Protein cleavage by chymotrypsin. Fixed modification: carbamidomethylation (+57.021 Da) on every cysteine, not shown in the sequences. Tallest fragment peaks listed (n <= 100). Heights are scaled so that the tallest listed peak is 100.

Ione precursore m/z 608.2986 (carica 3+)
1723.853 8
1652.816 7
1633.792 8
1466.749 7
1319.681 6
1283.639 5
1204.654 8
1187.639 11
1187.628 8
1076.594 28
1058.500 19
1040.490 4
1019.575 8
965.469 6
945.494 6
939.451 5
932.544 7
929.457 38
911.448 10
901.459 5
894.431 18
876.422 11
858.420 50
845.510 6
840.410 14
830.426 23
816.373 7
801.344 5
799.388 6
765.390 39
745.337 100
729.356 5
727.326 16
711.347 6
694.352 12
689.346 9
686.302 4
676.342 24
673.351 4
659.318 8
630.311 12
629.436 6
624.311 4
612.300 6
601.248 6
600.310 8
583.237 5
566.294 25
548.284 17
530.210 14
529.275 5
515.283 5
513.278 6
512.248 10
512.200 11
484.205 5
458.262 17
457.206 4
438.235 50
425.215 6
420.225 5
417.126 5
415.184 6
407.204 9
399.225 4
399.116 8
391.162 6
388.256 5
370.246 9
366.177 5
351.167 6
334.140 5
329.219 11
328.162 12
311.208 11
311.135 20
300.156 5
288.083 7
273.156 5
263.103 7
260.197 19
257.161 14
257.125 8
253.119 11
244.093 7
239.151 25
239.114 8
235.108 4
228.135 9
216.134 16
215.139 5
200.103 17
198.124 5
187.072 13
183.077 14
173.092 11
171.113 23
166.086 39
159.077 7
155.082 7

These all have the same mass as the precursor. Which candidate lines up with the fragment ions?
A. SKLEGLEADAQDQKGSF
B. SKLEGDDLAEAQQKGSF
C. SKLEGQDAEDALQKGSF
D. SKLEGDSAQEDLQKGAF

B, namely SKLEGDDLAEAQQKGSF. The number of matched b and y ions is 8 for A, 17 for B, 8 for C and 7 for D.

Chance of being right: 0.99
Ions assigned: internal EG-CO 159.08, y1 166.09, internal EG 187.07, b2-H2O 198.12, internal AQ 200.10, b2 216.13, y2-H2O 235.11, y2 253.12, internal QQ 257.13, internal QK 257.16, internal KGS 273.16, internal GDD 288.08, internal LEG 300.16, b3-H2O 311.21, internal AQQ 328.16, b3 329.22, internal LEGD 415.18, internal EGDD 417.13, y4-H2O 420.23, y4 438.24, internal EAQQ 457.21, b4 458.26, b5 515.28, y5-H2O 548.28, y5 566.29, b6-H2O 612.30, b6 630.31, y6-H2O 676.34, y6 694.35, b7-H2O 727.33, b7 745.34, y7 765.39, a8 830.43, b8-H2O 840.41, b8 858.42, y8-H2O 876.42, y8 894.43, a9 901.46, b9-H2O 911.45, b9 929.46, y9 965.47, b10-H2O 1040.49, b10 1058.50